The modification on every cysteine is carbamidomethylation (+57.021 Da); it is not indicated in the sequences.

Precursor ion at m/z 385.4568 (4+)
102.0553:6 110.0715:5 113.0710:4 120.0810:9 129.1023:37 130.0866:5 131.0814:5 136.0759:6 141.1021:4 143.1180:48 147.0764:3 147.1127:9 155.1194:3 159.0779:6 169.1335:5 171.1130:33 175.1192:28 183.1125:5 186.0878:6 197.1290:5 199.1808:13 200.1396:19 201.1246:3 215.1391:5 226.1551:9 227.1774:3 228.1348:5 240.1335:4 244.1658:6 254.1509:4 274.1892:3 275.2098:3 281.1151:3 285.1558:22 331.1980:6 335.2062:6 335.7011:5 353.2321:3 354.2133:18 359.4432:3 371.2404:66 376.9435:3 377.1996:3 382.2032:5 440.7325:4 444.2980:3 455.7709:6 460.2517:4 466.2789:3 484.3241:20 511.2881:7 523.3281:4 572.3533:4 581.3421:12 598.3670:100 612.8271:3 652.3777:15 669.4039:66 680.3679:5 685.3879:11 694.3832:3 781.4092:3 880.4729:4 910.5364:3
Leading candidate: NLSSEKVEETFKK 0.90
Modifications: none | Precursor mass error: -0.4 ppm | Explained intensity: 17% | Bond coverage: 8 of 12 | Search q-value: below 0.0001 | Observed mass: 1537.798 Da
Assignments: 102.0553 E immonium | 120.0810 F immonium | 129.1023 y1-H2O | 130.0866 y1-NH3 | 147.1127 y1 | 200.1396 a2 | 228.1348 b2 | 275.2098 y2 | 382.2032 y6-H2O++ | 523.3281 y4 | 612.8271 y10++ | 652.3777 y5 | 781.4092 y6 | 880.4729 y7

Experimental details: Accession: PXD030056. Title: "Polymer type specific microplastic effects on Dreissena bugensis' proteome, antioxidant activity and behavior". The specimen is from Dreissena rostriformis bugensis. Recorded for this sample: material: digestive gland. Protease: trypsin. Analysis was carried out on Q Exactive HF-X.